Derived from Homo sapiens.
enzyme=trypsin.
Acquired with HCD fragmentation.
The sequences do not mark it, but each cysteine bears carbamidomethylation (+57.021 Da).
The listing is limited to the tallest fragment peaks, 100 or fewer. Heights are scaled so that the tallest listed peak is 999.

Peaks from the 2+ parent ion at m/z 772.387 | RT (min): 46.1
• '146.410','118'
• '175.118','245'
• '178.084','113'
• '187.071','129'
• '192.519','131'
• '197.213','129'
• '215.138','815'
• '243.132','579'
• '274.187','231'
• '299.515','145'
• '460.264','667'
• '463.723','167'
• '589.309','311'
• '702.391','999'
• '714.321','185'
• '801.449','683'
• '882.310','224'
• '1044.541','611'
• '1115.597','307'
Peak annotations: 175.12 y1 +R | 274.19 y2 +V | 460.26 y3 +W | 589.31 y4 +E | 702.39 y5 +L | 801.45 y6 +V | 1044.54 y8 +N[+0.9840]Q | 243.13 b2 +LE | 215.14 a2 | 187.07 int. AD
Ranking:
#1 LEADAN[+0.9840]QVLEWVR - 55%
#2 LEADANQ[+0.9840]VLEWVR - 40%
Positional isomers that this scan does not fully resolve.
Source protein: Carbohydrate sulfotransferase 14 (CHST14, Q8NCH0) | Residues: 302-314 | Species: Homo sapiens | Neutral mass: 1542.759 Da